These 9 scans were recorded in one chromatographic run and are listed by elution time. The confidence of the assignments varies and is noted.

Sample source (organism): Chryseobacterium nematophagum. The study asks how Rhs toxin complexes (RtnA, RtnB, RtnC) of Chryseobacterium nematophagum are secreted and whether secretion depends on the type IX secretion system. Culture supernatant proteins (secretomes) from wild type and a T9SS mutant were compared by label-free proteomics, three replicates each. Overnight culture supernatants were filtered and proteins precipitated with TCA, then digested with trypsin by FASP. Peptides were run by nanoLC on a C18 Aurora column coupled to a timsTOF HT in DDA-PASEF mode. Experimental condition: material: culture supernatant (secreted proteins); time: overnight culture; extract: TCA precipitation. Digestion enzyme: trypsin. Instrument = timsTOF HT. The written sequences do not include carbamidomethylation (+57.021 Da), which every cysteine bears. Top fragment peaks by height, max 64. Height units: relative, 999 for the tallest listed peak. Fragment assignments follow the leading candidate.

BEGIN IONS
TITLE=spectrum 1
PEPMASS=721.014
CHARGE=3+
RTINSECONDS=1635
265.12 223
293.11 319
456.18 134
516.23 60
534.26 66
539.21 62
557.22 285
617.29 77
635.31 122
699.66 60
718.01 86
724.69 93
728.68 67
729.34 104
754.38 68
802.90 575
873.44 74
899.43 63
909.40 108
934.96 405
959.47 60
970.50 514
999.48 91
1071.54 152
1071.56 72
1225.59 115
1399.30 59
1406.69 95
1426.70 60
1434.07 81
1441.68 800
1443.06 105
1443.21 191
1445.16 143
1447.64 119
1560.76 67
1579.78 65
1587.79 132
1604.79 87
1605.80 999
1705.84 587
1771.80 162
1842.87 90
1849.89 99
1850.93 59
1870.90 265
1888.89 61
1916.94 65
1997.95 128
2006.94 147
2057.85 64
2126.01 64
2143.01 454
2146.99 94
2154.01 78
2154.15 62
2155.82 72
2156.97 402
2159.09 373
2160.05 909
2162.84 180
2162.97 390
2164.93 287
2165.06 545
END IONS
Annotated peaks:
1705.84,y16
802.90,y15²⁺
970.50,y9
934.96,y17²⁺
293.11,b2
557.22,b4
265.12,a2
1071.54,y10
456.18,b3
1997.95,y18
635.31,internal PTATYT
909.40,b8-H2O
1406.69,y13
999.48,y18²⁺
1604.79,y15
873.44,y8
754.38,y14²⁺
534.26,internal PTATY
539.21,b4-H2O
Match: YEYTPTATYTPSGDQKPNK (high, 99%)
From protein: SusC/RagA family TonB-linked outer membrane protein (D1632_13015, A0A3M7L928)
Protein positions: 387-405

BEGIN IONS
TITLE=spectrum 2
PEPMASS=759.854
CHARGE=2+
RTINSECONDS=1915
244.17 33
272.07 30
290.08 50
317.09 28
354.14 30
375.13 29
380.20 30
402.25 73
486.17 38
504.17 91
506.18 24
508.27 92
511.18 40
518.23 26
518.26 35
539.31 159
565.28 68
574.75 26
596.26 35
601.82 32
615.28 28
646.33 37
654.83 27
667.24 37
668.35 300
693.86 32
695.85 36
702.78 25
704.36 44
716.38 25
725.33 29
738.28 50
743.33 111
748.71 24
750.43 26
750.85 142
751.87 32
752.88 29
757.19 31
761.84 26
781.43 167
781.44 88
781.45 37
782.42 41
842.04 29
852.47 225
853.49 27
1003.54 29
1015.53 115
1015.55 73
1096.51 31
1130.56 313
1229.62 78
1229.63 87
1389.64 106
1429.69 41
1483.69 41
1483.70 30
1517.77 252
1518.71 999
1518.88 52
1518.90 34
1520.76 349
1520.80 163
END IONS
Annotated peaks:
1518.71,p
1130.56,y9
668.35,y5
852.47,y7
781.43,y6
539.31,y4
750.85,p-H2O²⁺
1015.53,y8
508.27,y8²⁺
504.17,b4
1229.63,y10
402.25,y3
290.08,b2
738.28,b6
486.17,b4-H2O
667.24,b5
272.07,b2-H2O
375.13,internal CVD
Match: ECVDYAIEHNLR (high, 99%)
From protein: TolC family protein (D1632_02390, A0A3M7LDM5)
Protein positions: 26-37

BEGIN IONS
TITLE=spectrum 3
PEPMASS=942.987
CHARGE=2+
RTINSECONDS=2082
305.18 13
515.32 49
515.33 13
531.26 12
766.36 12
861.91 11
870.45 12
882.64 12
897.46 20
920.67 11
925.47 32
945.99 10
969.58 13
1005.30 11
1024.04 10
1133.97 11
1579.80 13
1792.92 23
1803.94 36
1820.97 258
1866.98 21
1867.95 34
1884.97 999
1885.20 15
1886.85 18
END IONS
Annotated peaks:
1884.97,p
515.32,y5
305.18,y3
969.58,y9
Match: M[Oxidation]LYNSQYANRLPIGTK (low, 60%)

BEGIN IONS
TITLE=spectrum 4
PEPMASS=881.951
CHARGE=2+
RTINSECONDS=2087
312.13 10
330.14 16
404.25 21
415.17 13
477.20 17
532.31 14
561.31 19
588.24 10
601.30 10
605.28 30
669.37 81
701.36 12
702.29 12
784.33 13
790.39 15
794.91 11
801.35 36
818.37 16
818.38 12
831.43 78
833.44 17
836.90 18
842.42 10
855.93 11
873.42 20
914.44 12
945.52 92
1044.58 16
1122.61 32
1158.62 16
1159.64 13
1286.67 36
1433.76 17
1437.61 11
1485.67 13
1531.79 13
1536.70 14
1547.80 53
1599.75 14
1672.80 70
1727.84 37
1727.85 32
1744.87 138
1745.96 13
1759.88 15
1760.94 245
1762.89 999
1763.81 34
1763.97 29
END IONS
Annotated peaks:
1762.89,p
945.52,y8
669.37,y6
831.43,y14²⁺
1547.80,y13
801.35,b7-NH3
1286.67,y11
605.28,b5
404.25,y4
873.42,p-NH3²⁺
477.20,b4
1433.76,y12
330.14,b3
1044.58,y9
1158.62,y10
532.31,y5
1599.75,b14-NH3
1485.67,b13-H2O
702.29,b6-NH3
818.38,b7
914.44,b8-NH3
312.13,b3-H2O
588.24,b5-NH3
Match: TNNFQNVLYHQGSLK (high, 99%)

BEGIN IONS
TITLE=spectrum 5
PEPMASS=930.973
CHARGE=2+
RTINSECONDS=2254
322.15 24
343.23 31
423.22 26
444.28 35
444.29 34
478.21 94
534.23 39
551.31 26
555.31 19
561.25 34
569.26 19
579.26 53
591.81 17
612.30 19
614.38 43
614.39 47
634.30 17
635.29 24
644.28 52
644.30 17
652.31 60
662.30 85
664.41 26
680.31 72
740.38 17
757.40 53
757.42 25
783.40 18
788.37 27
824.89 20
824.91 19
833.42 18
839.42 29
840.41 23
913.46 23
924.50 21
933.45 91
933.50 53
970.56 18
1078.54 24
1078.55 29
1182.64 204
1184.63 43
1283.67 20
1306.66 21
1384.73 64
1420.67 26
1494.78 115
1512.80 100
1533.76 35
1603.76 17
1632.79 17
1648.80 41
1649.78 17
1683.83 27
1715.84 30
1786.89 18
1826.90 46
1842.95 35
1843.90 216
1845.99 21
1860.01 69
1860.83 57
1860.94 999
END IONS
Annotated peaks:
1860.94,p
1648.80,y15
1533.76,y14
664.41,y5
423.22,y3
1420.67,y13
551.31,y4
1078.54,y9
824.89,y15²⁺
555.31,b5
783.40,b8
Match: VIDLNGGNPSDDIKFEK (fairly high, 90%)
From protein: Thiol-activated cytolysin (D1632_06060, A0A3M7L8V3)
Protein positions: 436-452

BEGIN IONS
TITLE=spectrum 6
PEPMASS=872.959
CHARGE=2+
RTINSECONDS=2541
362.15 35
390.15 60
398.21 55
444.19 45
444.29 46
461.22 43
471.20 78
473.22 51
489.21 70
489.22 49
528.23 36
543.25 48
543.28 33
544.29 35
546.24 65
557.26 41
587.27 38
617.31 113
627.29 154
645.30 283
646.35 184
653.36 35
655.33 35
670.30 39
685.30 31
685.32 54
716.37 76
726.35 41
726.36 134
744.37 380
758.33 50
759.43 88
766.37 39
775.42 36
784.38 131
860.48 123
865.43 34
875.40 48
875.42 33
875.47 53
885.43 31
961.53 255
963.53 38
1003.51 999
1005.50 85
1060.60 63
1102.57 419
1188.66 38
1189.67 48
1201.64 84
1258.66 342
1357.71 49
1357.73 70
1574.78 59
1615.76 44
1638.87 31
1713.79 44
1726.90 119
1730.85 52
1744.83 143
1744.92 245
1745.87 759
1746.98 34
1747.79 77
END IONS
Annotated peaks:
961.53,y9
646.35,y6
784.38,b7
860.48,y8
759.43,y7
716.37,y13²⁺
1060.60,y10
685.32,b6
1189.67,y11 13C
444.29,y4
557.26,b5
766.37,b7-H2O
1188.66,y11
885.43,b8
Match: ALEDQQVTTLSDGVLR (high, 99%)

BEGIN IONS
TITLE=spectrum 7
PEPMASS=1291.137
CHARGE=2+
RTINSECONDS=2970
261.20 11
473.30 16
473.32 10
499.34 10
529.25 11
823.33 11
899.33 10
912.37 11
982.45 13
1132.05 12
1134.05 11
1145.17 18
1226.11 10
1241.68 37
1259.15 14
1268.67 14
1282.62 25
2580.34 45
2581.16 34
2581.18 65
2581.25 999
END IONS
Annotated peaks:
2581.25,p
1241.68,y11
1282.62,p-NH3²⁺
473.30,y4
823.33,b8-NH3
Match: YGVDYGNAASDINPNDVETINVLK (low, 60%)

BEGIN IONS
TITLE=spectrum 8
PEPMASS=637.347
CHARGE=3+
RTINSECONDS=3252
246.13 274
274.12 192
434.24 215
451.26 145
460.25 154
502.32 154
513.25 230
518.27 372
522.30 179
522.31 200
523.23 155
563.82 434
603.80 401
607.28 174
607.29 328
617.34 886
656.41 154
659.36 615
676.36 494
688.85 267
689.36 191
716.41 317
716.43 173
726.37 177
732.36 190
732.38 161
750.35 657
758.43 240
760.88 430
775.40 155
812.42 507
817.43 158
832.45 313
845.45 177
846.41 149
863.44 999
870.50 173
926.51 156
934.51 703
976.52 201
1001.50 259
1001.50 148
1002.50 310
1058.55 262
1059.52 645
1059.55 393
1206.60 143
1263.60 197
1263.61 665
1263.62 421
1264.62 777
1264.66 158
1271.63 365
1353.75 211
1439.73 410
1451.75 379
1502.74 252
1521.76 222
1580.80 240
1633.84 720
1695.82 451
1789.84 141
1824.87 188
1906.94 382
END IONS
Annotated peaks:
863.44,b9
934.51,y9
750.35,b8
1059.55,b11-H2O
607.29,y6
976.52,b10
870.50,y9-CH4SO
523.23,b6
460.25,y5
846.41,b9-NH3
Match: AAAHGDINLITLLM[Oxidation]GAQGK (fairly high, 90%)

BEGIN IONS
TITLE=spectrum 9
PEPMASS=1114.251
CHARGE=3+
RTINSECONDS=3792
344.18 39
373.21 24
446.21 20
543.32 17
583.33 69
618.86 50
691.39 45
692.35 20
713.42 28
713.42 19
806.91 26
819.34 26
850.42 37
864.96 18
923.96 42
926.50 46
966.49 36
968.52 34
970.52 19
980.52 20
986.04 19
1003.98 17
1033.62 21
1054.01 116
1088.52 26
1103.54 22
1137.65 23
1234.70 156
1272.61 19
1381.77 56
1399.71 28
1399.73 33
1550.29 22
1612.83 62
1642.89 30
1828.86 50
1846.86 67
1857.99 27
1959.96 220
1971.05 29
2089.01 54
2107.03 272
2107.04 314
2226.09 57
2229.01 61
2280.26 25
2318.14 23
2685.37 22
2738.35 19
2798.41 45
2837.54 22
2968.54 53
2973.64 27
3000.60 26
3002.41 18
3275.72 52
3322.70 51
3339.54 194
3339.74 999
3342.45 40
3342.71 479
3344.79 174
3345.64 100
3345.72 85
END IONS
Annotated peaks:
2107.03,b19
1959.96,b18
1234.70,y12
1054.01,b19²⁺
1846.86,b17
1612.83,b15
1381.77,y13
2089.01,b19-H2O
2968.54,b28
1828.86,b17-H2O
2798.41,b26
691.39,y13²⁺
923.96,b17²⁺
850.42,b16²⁺
1971.05,y18
1399.71,b26²⁺
713.42,y7
1857.99,y17
819.34,b8
806.91,b15²⁺
2280.26,y21
373.21,y3
1137.65,y11
2685.37,b25
986.04,y18²⁺
864.96,y16²⁺
543.32,y5
Match: TGDTLSDEKNPIVLESM[Oxidation]IFPDPVIGIAVEPK (fairly high, 90%)
From protein: Elongation factor G (fusA, A0A3M7LG00)
Protein positions: 397-427